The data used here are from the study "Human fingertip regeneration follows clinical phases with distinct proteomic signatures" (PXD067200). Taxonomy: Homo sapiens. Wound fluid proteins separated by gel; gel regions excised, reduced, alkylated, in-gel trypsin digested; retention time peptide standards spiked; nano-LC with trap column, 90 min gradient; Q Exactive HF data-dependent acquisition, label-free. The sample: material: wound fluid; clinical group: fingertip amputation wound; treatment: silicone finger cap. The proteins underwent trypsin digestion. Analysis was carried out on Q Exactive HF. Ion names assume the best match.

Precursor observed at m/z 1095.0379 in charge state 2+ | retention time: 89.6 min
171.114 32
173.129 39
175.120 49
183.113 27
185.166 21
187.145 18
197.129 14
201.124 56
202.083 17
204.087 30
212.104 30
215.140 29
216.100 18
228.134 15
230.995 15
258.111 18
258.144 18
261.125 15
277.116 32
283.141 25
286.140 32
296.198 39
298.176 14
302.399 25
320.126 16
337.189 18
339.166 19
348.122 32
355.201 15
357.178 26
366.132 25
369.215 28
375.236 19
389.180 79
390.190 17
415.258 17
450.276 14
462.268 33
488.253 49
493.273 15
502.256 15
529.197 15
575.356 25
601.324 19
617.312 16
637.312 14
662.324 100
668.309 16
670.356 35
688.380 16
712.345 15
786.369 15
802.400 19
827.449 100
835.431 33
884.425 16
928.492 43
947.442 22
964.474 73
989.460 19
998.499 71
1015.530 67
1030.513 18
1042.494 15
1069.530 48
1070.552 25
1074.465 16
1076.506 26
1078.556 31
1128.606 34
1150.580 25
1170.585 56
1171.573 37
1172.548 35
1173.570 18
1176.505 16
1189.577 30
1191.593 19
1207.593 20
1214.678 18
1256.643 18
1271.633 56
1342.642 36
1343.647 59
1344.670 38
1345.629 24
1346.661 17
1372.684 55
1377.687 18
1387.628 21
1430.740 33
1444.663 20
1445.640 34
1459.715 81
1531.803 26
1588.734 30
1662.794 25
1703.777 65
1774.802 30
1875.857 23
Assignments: no ion series assigned
Candidate sequences: not identified
Neutral mass: 2188.061 Da